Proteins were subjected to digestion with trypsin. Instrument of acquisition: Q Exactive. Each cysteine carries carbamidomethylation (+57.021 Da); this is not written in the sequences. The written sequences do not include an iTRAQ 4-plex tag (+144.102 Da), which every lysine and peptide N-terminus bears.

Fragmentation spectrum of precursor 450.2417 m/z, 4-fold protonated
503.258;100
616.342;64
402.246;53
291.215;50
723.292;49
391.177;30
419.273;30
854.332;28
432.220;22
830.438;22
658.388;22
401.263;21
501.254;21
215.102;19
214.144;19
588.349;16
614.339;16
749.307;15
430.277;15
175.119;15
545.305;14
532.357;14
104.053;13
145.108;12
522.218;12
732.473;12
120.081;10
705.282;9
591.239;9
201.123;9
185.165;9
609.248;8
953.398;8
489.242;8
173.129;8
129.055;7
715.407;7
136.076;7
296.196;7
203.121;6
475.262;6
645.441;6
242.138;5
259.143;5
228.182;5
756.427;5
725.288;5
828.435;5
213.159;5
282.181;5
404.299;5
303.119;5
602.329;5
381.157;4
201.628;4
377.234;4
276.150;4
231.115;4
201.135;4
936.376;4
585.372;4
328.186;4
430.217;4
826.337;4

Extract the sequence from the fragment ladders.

Precursor m/z 450.2417 at 4+ works out to 1796.938 Da neutral mass.

y ions, from the C-terminus, starting at water plus a proton (19.018):
y1 291.215: +272.197 = K(+144.10)
y2 419.273: +128.058 = Q
y3 532.357: +113.084 = L/I
y4 645.441: +113.084 = L/I
y5 732.473: +87.032 = S
From the last y ion up to MH+: 1065.47 = a gap, left open

b series (read from the N-terminus; start 1.007, a proton):
b1 276.150: +275.143 = M with the terminal +144.10
b2 391.177: +115.027 = D
b3 522.218: +131.041 = M
b4 609.248: +87.030 = S
b5 723.292: +114.044 = N
b6 854.332: +131.040 = M
b7 953.398: +99.066 = V

Across the two ladders, b 953.398 to the complement of y 732.473: 113.08 = L/I

MDMSNMVLSLIQK is the matched peptide, and its calculated mass is 1796.944 Da. The mass differences alone cannot distinguish L from I.

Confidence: very high
Assignments:
104.053,Imm-M
145.108,cleaved tag
201.628,y2-NH3++
276.150,b1
291.215,y1
391.177,b2
401.263,y2-H2O
402.246,y2-NH3
419.273,y2
522.218,b3
532.357,y3
591.239,b4-H2O
609.248,b4
645.441,y4
705.282,b5-H2O
723.292,b5
732.473,y5
826.337,a6
854.332,b6
936.376,b7-NH3
953.398,b7